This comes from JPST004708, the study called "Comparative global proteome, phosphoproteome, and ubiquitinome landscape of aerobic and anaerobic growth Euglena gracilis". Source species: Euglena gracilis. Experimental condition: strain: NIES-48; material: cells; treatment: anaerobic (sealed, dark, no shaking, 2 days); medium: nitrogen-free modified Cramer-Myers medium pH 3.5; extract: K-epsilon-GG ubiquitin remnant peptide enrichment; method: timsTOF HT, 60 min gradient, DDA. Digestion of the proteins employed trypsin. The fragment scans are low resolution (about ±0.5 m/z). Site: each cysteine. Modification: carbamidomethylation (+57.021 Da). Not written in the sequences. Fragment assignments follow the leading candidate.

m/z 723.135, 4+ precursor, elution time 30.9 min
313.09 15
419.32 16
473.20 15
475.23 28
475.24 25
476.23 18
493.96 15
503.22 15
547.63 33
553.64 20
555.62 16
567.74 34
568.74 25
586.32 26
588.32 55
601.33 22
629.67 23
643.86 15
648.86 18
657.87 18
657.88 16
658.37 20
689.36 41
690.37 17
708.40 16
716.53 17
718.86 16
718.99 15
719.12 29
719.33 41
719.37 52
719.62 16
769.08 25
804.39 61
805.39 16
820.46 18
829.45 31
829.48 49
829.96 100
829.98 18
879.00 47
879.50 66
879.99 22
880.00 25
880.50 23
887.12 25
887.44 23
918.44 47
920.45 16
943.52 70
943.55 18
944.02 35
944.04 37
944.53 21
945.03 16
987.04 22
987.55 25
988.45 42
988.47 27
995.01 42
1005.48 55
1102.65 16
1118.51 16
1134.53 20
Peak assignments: 475.23 -> y(4), 503.22 -> y(9) 2+, 567.74 -> y(10) 2+, 588.32 -> y(5), 689.36 -> y(6), 690.37 -> y(6) isotope, 708.40 -> b(13) 2+, 718.86 -> prec-H2O 4+, 804.39 -> y(7), 805.39 -> y(7) isotope, 829.48 -> b(15) 2+, 879.00 -> b(16) 2+, 918.44 -> y(8), 943.52 -> b(17) 2+ or a(9), 987.04 -> b(18) 2+, 988.45 -> y(18) 2+, 1005.48 -> y(9), 1134.53 -> y(10)
Matches:
* [Gln->pyro-Glu]-QIFVKTLTGKTITLEVESNDTIDNVK, 0.90
PTMs: cyclisation to pyroglutamate on the N-terminus
Calculated monoisotopic mass: 2888.5383 Da
Intensity explained: 36%
Observed mass: 2888.511 Da